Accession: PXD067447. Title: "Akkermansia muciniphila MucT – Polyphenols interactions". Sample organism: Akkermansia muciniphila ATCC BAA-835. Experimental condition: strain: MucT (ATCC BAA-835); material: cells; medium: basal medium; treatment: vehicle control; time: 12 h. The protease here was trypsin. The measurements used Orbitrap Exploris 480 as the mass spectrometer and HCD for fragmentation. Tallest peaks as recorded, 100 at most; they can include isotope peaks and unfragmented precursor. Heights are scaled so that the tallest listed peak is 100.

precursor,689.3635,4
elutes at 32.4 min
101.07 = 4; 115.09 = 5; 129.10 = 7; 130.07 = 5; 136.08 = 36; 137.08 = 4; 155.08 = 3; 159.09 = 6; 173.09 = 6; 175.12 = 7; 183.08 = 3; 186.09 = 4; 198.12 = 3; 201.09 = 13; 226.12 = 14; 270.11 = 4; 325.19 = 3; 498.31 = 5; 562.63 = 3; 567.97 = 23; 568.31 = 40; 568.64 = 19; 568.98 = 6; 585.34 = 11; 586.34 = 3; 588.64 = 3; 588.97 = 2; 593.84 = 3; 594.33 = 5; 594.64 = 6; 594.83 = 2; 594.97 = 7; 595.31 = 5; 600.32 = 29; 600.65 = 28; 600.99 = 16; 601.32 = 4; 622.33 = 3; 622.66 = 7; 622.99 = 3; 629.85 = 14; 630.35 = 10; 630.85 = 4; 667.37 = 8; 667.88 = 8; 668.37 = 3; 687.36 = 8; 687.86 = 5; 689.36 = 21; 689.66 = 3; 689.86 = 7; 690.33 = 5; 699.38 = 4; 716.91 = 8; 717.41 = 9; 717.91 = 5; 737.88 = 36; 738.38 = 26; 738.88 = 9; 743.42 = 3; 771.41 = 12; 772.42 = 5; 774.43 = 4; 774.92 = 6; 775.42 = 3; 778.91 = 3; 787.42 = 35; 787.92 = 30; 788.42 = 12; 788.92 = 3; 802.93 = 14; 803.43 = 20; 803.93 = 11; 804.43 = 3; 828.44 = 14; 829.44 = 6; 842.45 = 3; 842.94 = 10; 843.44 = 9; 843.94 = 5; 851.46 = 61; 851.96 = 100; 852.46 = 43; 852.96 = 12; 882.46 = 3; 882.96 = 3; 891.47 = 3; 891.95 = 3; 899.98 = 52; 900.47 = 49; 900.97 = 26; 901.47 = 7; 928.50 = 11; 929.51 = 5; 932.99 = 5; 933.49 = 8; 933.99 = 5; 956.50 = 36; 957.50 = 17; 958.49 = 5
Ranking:
#1 LREVSWGQPQVTDASHLVVFCARR, probability 99%
Mods: none
Theoretical neutral mass: 2753.4184 Da
Mass error: +2.4 ppm
Bonds covered: 12 of 23
Protein: Nitroreductase (Amuc_1440, B2UKY9)
Protein positions: 65-88
Organism: Akkermansia muciniphila
Measured neutral mass: 2753.425 Da
Order taken from the database: L1-V4, S15-R23
Explained peaks: 851.96 (y15++ iso1); 851.46 (y15++); 899.98 (y16++); 900.47 (y16++ iso1); 852.46 (y15++ iso2); 568.31 (b5-NH3+); 737.88 (y13++); 956.50 (b8+); 787.42 (y14++); 787.92 (y14++ iso1); 600.32 (y16+++); 600.65 (y16+++ iso1); 738.38 (y13++ iso1); 900.97 (y16++ iso2); 567.97 (y15+++); 689.36 (prec++++); 957.50 (b8+ iso1); 600.99 (y16+++ iso2); 226.12 (int(QP)); 828.44 (b7+); 629.85 (y11++); 788.42 (y14++ iso2); 771.41 (b6+); 852.96 (y15++ iso3); 585.34 (b5+); 928.50 (a8+); 630.35 (y11++ iso1); 842.94 (y15-NH3++); 738.88 (y13++ iso2); 843.44 (y15-NH3++ iso1); 687.36 (y12++); 175.12 (y1+); 901.47 (y16++ iso3); 159.09 (immonium W); 829.44 (b7+ iso1); 687.86 (y12++ iso1); 498.31 (b4+); 772.42 (b6+ iso1); 843.94 (y15-NH3++ iso2); 594.33 (y10++); 929.51 (a8+ iso1); 101.07 (immonium Q); 601.32 (y16+++ iso3); 630.85 (y11++ iso2); 186.09 (int(GQ)); 325.19 (int(PQV)); 891.47 (y16-NH3++); 788.92 (y14++ iso3); 586.34 (b5+ iso1); 198.12 (int(QP-CO)); 842.45 (y15-H2O++); 743.42 (a6+); 778.91 (y14-NH3++); 594.83 (y10++ iso1)